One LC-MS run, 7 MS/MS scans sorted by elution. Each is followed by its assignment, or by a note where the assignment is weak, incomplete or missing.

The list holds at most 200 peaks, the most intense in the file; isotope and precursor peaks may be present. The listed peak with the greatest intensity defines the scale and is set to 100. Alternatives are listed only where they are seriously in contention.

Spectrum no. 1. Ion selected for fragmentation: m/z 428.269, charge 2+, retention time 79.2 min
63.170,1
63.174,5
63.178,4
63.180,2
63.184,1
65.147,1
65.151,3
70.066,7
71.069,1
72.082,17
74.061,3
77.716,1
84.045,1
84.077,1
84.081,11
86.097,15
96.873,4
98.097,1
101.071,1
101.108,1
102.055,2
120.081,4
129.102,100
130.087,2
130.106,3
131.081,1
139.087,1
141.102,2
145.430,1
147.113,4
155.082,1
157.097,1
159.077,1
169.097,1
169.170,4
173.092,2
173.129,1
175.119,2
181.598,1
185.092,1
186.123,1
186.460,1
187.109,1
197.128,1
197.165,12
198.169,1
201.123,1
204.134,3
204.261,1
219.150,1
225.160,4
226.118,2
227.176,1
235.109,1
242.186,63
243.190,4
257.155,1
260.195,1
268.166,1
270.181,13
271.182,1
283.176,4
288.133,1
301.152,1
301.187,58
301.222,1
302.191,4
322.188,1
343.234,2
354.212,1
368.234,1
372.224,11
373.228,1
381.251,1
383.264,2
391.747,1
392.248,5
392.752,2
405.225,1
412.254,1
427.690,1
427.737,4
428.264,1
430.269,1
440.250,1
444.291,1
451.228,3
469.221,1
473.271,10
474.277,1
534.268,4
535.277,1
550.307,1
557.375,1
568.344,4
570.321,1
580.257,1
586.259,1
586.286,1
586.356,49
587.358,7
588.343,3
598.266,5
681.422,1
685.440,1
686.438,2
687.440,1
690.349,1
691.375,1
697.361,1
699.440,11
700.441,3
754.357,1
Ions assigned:
70.07  P immonium
71.07  P immonium isotope
72.08  V immonium
74.06  T immonium
84.08  K-NH3 immonium
86.10  L/I immonium
101.11  K immonium
129.10  a1
130.09  y1-NH3
130.11  a1 isotope
141.10  internal AP-CO
147.11  y1
155.08  internal PG
157.10  b1
169.10  internal AP
173.09  internal TA
186.12  y2-H2O
187.11  y2-NH3
204.13  y2
226.12  internal APG
227.18  internal IL
242.19  a2
243.19  a2 isotope
270.18  b2
271.18  b2 isotope
283.18  y3-H2O
301.19  y3
302.19  y3 isotope
354.21  y4-H2O
372.22  y4
373.23  y4 isotope
383.26  b3
473.27  y5
474.28  y5 isotope
568.34  y6-H2O
586.36  y6
587.36  y6 isotope
699.44  y7
700.44  y7 isotope
Ranked matches:
1. [Carbamidomethyl]-VILTAPGK (leaning)
2. [Carbamidomethyl]-VLITAPGK (doubtful)
Mass alone cannot separate the I and L versions.

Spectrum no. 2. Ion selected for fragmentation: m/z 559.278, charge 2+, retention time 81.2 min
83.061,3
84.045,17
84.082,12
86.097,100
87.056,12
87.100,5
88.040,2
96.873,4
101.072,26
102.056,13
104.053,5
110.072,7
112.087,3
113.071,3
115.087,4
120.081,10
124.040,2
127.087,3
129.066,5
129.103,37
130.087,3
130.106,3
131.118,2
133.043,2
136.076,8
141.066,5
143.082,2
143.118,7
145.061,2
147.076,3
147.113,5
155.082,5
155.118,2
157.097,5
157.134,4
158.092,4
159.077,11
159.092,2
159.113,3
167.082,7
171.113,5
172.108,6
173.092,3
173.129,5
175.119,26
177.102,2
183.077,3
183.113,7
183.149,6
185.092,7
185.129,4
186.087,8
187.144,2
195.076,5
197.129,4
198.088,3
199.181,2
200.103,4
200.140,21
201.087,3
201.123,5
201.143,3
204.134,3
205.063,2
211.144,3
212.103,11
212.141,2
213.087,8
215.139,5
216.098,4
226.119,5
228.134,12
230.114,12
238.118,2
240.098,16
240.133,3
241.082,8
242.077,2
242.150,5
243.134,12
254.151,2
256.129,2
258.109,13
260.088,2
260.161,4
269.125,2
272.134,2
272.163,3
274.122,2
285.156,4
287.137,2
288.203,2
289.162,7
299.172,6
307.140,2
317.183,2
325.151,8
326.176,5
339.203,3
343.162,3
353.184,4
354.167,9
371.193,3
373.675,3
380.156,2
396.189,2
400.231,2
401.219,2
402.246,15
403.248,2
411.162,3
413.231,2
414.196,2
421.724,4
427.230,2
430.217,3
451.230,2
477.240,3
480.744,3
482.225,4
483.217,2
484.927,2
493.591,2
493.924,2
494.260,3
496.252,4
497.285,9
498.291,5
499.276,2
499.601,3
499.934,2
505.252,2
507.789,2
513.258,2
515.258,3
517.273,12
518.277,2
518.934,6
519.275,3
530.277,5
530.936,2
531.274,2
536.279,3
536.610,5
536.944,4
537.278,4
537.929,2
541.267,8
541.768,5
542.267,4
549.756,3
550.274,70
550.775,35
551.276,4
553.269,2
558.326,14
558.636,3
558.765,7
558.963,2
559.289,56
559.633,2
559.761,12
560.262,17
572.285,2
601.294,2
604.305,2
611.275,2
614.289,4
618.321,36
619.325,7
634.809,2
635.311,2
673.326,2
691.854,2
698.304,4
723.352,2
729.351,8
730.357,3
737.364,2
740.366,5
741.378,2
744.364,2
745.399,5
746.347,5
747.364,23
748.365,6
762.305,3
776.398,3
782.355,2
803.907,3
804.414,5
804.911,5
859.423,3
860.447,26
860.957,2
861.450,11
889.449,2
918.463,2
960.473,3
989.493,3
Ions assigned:
84.05  E-H2O immonium
86.10  L/I immonium
87.06  N immonium
87.10  L/I immonium isotope
88.04  D immonium
101.07  a1
102.06  E immonium
112.09  R-NH3 immonium
158.09  y1-NH3
175.12  y1
200.14  internal LN-CO
201.14  internal LN-CO isotope
215.14  internal EL-CO
228.13  internal LN
230.11  a2
240.10  b2-H2O
241.08  b2-NH3
243.13  internal EL
258.11  b2
272.13  y2-NH3
289.16  y2
343.16  internal DLN
353.18  b3-H2O
354.17  b3-NH3
371.19  b3
402.25  y3
403.25  y3 isotope
421.72  y7-H2O++
482.23  b4-H2O
517.27  y4
518.28  y4 isotope
550.27  parent-H2O++
550.78  parent-H2O++ isotope
551.28  parent-H2O++ 2nd isotope
618.32  y5
619.33  y5 isotope
698.30  b6-H2O
729.35  y6-H2O
730.36  y6-H2O isotope
747.36  y6
748.37  y6 isotope
860.45  y7
861.45  y7 isotope
989.49  y8
Ranked matches:
1. QELETDLNR (confident)
Formula: C45H76N14O19; Share of listed intensity explained: 47%; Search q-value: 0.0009

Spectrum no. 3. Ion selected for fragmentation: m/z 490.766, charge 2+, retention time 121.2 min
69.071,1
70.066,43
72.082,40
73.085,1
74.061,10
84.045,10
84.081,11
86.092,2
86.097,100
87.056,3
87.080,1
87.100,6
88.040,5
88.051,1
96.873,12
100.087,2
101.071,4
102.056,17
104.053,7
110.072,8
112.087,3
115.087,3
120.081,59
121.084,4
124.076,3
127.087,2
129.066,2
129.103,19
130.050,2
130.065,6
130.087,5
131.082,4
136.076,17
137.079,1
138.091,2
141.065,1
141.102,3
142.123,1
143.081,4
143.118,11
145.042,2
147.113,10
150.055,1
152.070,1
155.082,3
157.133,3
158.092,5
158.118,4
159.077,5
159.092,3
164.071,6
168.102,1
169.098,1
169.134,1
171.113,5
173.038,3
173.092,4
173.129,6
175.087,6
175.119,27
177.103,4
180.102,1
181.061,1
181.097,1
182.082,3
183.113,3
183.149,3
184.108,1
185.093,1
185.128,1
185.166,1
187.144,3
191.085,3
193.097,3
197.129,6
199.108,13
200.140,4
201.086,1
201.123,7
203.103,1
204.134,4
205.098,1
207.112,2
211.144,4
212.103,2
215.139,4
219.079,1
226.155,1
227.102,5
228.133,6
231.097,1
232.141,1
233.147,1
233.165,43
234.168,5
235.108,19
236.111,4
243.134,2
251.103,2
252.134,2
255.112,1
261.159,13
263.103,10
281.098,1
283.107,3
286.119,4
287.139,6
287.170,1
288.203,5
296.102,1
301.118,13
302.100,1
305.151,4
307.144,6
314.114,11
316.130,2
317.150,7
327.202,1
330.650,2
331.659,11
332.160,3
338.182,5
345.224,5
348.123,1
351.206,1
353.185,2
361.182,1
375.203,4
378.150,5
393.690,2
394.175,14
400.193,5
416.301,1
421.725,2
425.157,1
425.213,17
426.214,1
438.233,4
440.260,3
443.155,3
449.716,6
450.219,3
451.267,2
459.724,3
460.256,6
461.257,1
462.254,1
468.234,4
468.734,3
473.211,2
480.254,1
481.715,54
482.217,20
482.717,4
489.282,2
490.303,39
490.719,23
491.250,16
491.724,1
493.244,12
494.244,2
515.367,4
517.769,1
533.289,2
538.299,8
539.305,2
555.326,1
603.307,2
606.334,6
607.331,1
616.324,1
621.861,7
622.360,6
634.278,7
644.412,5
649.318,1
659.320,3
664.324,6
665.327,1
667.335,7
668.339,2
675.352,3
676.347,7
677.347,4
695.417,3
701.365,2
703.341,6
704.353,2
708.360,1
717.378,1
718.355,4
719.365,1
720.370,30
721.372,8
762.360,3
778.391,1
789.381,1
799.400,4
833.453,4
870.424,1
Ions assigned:
72.08  V immonium
73.09  V immonium isotope
84.08  K-NH3 immonium
86.10  L/I immonium
87.06  N immonium
87.10  L/I immonium isotope
120.08  F immonium
121.08  F immonium isotope
129.10  y1-H2O
130.09  y1-NH3
147.11  y1
233.17  a2
234.17  a2 isotope
261.16  b2
307.14  y2
327.20  internal NLV
375.20  b3
394.18  y3
493.24  y4
494.24  y4 isotope
606.33  y5
703.34  y6-NH3
720.37  y6
721.37  y6 isotope
833.45  y7
Ranked matches:
1. FINLVSC[Carbamidomethyl]K (fairly confident)
Formula: C44H73N11O12S; Share of listed intensity explained: 33%; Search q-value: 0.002

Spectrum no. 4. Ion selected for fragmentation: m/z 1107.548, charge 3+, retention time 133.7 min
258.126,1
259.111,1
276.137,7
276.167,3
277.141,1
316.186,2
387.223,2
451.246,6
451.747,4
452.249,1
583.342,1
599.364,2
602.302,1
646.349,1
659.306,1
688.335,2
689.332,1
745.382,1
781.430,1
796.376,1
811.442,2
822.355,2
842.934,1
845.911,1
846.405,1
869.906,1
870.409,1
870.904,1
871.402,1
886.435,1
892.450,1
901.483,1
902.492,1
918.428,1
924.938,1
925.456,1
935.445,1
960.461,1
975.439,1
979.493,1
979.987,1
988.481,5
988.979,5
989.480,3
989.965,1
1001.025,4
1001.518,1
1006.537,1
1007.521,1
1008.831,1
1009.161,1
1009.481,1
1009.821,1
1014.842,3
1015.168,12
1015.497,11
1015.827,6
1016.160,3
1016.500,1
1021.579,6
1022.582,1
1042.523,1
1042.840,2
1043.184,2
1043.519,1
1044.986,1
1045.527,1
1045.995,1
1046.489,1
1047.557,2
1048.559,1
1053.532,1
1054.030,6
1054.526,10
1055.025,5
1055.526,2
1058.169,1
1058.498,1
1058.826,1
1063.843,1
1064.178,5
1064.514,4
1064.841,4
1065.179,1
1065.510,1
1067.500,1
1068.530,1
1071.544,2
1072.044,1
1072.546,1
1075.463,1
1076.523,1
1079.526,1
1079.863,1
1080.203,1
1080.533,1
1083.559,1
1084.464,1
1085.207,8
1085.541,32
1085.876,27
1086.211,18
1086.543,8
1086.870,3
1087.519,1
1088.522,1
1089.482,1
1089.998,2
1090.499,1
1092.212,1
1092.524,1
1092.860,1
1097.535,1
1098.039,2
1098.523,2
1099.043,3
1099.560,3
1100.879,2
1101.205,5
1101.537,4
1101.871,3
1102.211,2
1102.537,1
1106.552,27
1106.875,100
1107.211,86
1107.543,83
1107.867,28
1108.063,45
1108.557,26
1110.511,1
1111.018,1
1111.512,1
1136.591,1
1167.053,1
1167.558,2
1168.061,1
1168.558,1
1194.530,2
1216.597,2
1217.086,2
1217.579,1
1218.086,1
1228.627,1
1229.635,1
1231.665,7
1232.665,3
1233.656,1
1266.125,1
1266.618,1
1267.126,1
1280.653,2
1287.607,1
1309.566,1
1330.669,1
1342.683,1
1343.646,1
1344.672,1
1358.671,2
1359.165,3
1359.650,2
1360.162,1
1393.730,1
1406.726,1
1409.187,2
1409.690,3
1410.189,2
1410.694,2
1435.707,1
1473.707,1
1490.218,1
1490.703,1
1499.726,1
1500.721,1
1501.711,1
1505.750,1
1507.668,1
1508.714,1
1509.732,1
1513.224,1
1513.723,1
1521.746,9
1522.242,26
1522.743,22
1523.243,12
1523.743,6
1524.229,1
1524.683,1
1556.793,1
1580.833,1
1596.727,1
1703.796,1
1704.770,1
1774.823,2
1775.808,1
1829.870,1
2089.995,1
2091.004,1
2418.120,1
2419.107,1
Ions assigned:
258.13  b2-H2O
259.11  b2-NH3
276.14  b2
276.17  y2
277.14  b2 isotope
451.25  y8++
451.75  y8++ isotope
452.25  y8++ 2nd isotope
745.38  y7
796.38  y15++
845.91  y16++
846.41  y16++ isotope
870.41  b8-NH3
901.48  y8
902.49  y8 isotope
988.48  y19++
988.98  y19++ isotope
989.48  y19++ 2nd isotope
1044.99  b20++
1046.00  y20++
1046.49  y20++ isotope
1085.54  parent-CH4SO+++
1085.88  parent-CH4SO+++ isotope
1086.21  parent-CH4SO+++ 2nd isotope
1086.54  parent-CH4SO+++ 3rd isotope
1100.88  parent-H2O+++
1101.21  parent-NH3+++
1101.54  parent-NH3+++ isotope
1101.87  parent-NH3+++ 2nd isotope
1102.21  parent-NH3+++ 3rd isotope
1106.88  parent+++
1107.21  parent+++ isotope
1107.54  parent+++ 2nd isotope
1110.51  y21++
1111.02  y21++ isotope
1111.51  y21++ 2nd isotope
1167.05  y22++
1167.56  y22++ isotope
1168.06  y22++ 2nd isotope
1168.56  y22++ 3rd isotope
1216.60  y23++
1228.63  b11
1229.64  b11 isotope
1266.13  y24++
1266.62  y24++ isotope
1267.13  y24++ 2nd isotope
1287.61  b24++
1343.65  b12
1358.67  y26++
1359.17  y26++ isotope
1409.19  y27++
1409.69  y27++ isotope
1410.19  y27++ 2nd isotope
1410.69  y27++ 3rd isotope
1473.71  y28++
1499.73  b14
1500.72  b14 isotope
1513.22  b29-H2O++
1513.72  b29-H2O++ isotope
2418.12  b23
2419.11  b23 isotope
Ranked matches:
1. KM[Oxidation]PQ[Deamidated]TGQVVLEDGVEVGC[Carbamidomethyl]GSTIDRPSVGETR selected as M+2 (tentative)
2. KM[Oxidation]PQTGQVVLEDGVEVGC[Carbamidomethyl]GSTIDRPSVGETR selected as M+3 (doubtful)
Either deamidation, or the instrument picked a heavier isotope.

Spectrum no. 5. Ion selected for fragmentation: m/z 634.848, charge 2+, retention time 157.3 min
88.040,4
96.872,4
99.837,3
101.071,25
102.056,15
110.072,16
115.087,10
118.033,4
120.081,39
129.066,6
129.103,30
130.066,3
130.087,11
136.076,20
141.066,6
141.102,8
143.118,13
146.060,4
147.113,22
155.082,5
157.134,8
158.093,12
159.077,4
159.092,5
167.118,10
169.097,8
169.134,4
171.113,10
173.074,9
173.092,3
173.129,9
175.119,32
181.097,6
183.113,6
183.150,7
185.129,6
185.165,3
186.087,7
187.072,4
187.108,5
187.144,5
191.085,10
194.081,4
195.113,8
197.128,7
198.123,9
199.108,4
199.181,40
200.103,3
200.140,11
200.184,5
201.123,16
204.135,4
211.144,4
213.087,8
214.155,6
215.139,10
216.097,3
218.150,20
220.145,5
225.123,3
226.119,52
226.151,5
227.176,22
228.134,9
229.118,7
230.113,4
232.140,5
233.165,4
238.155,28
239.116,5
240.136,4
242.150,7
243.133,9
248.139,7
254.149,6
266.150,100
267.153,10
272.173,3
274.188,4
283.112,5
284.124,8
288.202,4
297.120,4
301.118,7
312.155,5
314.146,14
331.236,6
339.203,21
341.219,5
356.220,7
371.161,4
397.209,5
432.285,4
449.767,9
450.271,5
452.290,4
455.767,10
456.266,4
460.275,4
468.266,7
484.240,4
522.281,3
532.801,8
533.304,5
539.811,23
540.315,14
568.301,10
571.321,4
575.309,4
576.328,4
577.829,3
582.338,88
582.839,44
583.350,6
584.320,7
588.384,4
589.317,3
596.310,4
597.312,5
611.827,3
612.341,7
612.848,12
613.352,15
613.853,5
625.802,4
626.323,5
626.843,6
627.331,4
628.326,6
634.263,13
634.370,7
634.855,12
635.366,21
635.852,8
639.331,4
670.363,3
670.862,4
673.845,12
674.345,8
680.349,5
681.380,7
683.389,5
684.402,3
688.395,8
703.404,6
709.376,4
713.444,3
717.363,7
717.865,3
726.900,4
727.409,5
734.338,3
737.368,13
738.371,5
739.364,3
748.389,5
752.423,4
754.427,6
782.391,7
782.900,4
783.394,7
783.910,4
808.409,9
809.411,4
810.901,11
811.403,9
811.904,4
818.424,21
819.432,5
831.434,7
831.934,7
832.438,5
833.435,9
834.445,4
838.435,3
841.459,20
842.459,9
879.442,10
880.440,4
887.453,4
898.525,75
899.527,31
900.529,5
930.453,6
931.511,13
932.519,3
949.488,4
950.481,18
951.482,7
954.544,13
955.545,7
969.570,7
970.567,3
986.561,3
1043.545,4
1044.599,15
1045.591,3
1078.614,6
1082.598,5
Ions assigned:
101.07  Q immonium
120.08  F immonium
136.08  Y immonium
158.09  a2
175.12  y1
186.09  b2
274.19  y2
297.12  b3-NH3
314.15  b3
532.80  y9-H2O++
533.30  y9-H2O++ isotope
584.32  y4
683.39  y5
754.43  y6
831.43  b8
832.44  b8 isotope
841.46  y7
842.46  y7 isotope
954.54  y8
955.55  y8 isotope
1082.60  y9
Ranked matches:
1. NAQLSAVFYVR selected as M+1 (fairly confident)
Formula: C58H90N16O16; Share of listed intensity explained: 13%; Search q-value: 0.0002

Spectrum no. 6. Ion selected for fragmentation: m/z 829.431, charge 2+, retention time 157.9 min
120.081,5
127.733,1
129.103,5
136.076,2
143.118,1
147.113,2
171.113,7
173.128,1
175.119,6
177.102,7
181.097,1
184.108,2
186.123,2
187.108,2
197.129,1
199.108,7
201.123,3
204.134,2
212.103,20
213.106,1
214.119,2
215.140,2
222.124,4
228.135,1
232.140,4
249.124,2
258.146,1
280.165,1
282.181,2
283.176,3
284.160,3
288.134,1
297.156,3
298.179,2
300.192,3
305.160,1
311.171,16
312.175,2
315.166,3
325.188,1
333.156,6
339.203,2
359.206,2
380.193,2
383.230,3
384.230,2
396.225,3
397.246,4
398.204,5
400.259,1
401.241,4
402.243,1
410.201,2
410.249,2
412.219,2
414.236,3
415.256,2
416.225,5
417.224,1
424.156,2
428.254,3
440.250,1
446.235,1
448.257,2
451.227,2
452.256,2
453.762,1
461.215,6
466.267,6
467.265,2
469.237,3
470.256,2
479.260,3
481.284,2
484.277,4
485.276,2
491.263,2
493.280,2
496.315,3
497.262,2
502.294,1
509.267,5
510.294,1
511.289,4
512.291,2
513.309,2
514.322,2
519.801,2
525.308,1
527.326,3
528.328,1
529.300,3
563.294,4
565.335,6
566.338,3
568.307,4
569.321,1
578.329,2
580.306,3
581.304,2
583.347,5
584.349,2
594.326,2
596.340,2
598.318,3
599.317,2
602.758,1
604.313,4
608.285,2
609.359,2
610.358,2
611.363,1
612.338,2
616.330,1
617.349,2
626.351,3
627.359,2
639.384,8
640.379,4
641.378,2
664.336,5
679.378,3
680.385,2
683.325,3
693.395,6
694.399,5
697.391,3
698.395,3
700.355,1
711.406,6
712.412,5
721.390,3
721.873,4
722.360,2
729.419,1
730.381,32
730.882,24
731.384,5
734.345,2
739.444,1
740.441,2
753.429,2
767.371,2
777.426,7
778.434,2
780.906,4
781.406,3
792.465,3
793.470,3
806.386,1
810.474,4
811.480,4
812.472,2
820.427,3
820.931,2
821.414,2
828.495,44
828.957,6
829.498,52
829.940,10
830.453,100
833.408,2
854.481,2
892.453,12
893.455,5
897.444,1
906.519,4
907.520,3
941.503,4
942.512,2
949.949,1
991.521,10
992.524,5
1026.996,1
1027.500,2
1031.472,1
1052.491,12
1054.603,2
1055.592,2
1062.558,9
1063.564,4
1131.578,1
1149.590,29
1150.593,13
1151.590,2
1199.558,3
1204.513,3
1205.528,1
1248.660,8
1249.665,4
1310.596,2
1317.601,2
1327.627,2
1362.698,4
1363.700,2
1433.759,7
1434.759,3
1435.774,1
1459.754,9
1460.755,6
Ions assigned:
120.08  F immonium
171.11  a2
175.12  y1
181.10  b2-H2O
199.11  b2
258.15  internal VSA
311.17  internal PNV
312.18  internal PNV isotope
359.21  y3
398.20  internal PNVS
410.20  b4
412.22  internal TPNV
416.23  y4
417.22  y4 isotope
469.24  internal PNVSA
491.26  b5-H2O
509.27  b5
563.29  y5
568.31  internal PNVSAV
664.34  y6
721.87  y14-NH3++
730.38  y14++
730.88  y14++ isotope
731.38  y14++ 2nd isotope
777.43  y7
778.43  y7 isotope
780.91  y15++
781.41  y15++ isotope
820.43  parent-H2O++
820.93  parent-H2O++ isotope
892.45  y8
893.46  y8 isotope
991.52  y9
992.52  y9 isotope
1062.56  y10
1063.56  y10 isotope
1131.58  y11-H2O
1149.59  y11
1150.59  y11 isotope
1151.59  y11 2nd isotope
1248.66  y12
1249.67  y12 isotope
1362.70  y13
1363.70  y13 isotope
1459.75  y14
1460.76  y14 isotope
Ranked matches:
1. PTPNVSAVDLTFGPSR (confident)
Formula: C73H116N20O24; Share of listed intensity explained: 32%; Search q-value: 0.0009

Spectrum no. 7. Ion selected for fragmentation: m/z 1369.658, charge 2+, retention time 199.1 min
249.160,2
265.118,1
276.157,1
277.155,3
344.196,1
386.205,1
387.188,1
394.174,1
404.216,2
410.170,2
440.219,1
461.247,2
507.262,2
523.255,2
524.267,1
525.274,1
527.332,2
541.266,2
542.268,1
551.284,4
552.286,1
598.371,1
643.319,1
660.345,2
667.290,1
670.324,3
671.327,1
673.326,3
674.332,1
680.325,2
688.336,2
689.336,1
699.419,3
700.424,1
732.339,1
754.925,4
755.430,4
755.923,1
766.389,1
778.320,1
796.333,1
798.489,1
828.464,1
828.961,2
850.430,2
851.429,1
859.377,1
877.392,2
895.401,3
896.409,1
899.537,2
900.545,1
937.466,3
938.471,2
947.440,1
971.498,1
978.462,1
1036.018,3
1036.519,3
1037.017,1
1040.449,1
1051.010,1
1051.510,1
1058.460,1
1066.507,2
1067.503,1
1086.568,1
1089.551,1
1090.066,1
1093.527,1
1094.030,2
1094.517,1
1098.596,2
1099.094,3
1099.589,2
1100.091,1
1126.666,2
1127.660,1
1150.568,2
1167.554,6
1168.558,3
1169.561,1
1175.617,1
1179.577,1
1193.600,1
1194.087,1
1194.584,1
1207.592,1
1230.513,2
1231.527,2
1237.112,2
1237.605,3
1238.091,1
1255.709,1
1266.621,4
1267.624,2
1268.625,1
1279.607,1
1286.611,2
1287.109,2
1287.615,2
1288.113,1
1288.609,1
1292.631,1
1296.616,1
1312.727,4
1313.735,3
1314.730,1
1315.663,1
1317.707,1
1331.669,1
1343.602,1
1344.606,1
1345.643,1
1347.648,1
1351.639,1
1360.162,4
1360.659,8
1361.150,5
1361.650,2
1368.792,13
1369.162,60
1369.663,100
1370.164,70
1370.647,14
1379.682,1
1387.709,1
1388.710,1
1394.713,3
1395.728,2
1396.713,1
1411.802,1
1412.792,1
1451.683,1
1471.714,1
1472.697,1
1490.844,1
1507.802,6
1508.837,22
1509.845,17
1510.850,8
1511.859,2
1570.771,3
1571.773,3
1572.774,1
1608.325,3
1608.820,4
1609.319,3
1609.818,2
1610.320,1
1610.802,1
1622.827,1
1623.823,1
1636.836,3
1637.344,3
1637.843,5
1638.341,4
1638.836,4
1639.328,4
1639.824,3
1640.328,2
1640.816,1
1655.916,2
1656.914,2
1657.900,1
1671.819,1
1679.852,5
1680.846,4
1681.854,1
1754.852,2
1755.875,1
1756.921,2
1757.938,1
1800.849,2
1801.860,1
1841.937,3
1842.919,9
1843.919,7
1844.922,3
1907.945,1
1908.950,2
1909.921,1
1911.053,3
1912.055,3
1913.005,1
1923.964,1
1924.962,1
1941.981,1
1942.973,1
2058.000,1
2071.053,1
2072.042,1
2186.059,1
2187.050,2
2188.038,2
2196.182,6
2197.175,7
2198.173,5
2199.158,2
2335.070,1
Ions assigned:
265.12  b2
276.16  y2
386.21  y3-H2O
387.19  y3-NH3
404.22  y3
551.28  y4
552.29  y4 isotope
667.29  b6
680.33  y5
778.32  b7-H2O
796.33  b7
850.43  y7
851.43  y7 isotope
877.39  b8-H2O
895.40  b8
896.41  b8 isotope
937.47  y8
938.47  y8 isotope
971.50  y17++
1036.02  y18++
1036.52  y18++ isotope
1037.02  y18++ 2nd isotope
1040.45  b9-H2O
1058.46  b9
1066.51  y9
1067.50  y9 isotope
1093.53  y19++
1094.03  b20++
1167.55  y10
1168.56  y10 isotope
1169.56  y10 2nd isotope
1193.60  y21++
1230.51  b11
1237.11  y22++
1237.61  y22++ isotope
1266.62  y11
1267.62  y11 isotope
1268.63  y11 2nd isotope
1343.60  b12
1344.61  b12 isotope
1360.16  parent-H2O++
1360.66  parent-NH3++
1361.15  parent-NH3++ isotope
1361.65  parent-NH3++ 2nd isotope
1369.16  parent++
1369.66  parent++ isotope
1370.16  parent++ 2nd isotope
1394.71  y12
1395.73  y12 isotope
1471.71  b13
1507.80  y13
1570.77  b14
1571.77  b14 isotope
1572.77  b14 2nd isotope
1622.83  y14
1623.82  y14 isotope
1671.82  b15
1679.85  y15
1680.85  y15 isotope
1681.85  y15 2nd isotope
1800.85  b16
1801.86  b16 isotope
1842.92  y16
1843.92  y16 isotope
1844.92  y16 2nd isotope
1923.96  y17-H2O
1924.96  y17-H2O isotope
1941.98  y17
1942.97  y17 isotope
2058.00  b19
2071.05  y18
2072.04  y18 isotope
2186.06  y19
2187.05  b20
2188.04  b20 isotope
Ranked matches:
1. YTSSLDEVYGDLKVTESGLEFQEK selected as M+1 (confident)
Formula: C121H185N27O45; Share of listed intensity explained: 57%; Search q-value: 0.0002

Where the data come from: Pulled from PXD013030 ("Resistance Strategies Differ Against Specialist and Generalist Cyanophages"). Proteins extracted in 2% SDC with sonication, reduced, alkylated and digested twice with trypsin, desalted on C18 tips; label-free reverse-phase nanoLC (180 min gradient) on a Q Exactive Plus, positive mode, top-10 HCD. The sample: organism: Synechococcus; treatment: cyanophage infection. The digestion used trypsin. Frag. method: HCD.